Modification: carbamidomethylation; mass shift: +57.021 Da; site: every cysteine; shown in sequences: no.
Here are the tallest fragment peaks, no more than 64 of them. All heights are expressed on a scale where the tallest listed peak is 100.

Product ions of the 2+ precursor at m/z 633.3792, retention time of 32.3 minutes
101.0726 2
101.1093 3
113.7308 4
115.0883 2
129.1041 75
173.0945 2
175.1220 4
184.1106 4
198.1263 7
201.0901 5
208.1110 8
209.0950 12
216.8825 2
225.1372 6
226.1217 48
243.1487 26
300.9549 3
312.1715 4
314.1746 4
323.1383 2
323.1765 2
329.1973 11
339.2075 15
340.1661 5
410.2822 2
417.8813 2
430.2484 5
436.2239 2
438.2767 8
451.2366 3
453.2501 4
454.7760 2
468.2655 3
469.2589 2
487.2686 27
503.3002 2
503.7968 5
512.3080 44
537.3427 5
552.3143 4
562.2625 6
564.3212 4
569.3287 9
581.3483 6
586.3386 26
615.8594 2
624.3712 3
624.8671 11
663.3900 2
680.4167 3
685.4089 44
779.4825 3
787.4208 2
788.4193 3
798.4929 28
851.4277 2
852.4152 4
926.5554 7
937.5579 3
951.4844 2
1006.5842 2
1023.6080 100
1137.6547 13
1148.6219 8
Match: KNPQIVVGTPGR, probability 99%
Modified residues: none; Chemical formula: C55H96N18O16; Calculated monoisotopic mass: 1264.7252 Da; Matched intensity: 75%; Bonds covered: 10 of 11; Protein's organism: Brochothrix thermosphacta; Precursor neutral mass: 1264.744 Da; Residues whose order the peaks leave open: P10-G11
Fragment matches:
101.0726 2 immonium Q
101.1093 3 a1
113.7308 4 unassigned
115.0883 2 unassigned
129.1041 75 unassigned
173.0945 2 unassigned
175.1220 4 y1
184.1106 4 unassigned
198.1263 7 unassigned
201.0901 5 unassigned
208.1110 8 unassigned
209.0950 12 unassigned
216.8825 2 unassigned
225.1372 6 b2-H2O
226.1217 48 b2-NH3
243.1487 26 b2
300.9549 3 unassigned
312.1715 4 y3-NH3
314.1746 4 unassigned
323.1383 2 unassigned
323.1765 2 b3-NH3
329.1973 11 y3
339.2075 15 internal PQI
340.1661 5 internal NPQ
410.2822 2 unassigned
417.8813 2 unassigned
430.2484 5 y4
436.2239 2 unassigned
438.2767 8 internal PQIV
451.2366 3 b4-NH3
453.2501 4 internal NPQI
454.7760 2 y9-H2O++
468.2655 3 b4
469.2589 2 y5-H2O
487.2686 27 y5
503.3002 2 y10-H2O++
503.7968 5 y10-NH3++
512.3080 44 y10++
537.3427 5 internal PQIVV
552.3143 4 unassigned
562.2625 6 unassigned
564.3212 4 b5-NH3
569.3287 9 y11++
581.3483 6 b5
586.3386 26 y6
615.8594 2 unassigned
624.3712 3 p-H2O++
624.8671 11 p-NH3++
663.3900 2 b6-NH3
680.4167 3 b6
685.4089 44 y7
779.4825 3 b7
787.4208 2 unassigned
788.4193 3 unassigned
798.4929 28 y8
851.4277 2 unassigned
852.4152 4 unassigned
926.5554 7 y9
937.5579 3 b9
951.4844 2 unassigned
1006.5842 2 y10-NH3
1023.6080 100 y10
1137.6547 13 y11
1148.6219 8 unassigned

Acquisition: The sample: material: bacterial cells; medium: meat simulation medium; time: exponential growth phase. Proteins were subjected to digestion with trypsin. Instrument: Q Exactive HF-X (fragmentation by HCD).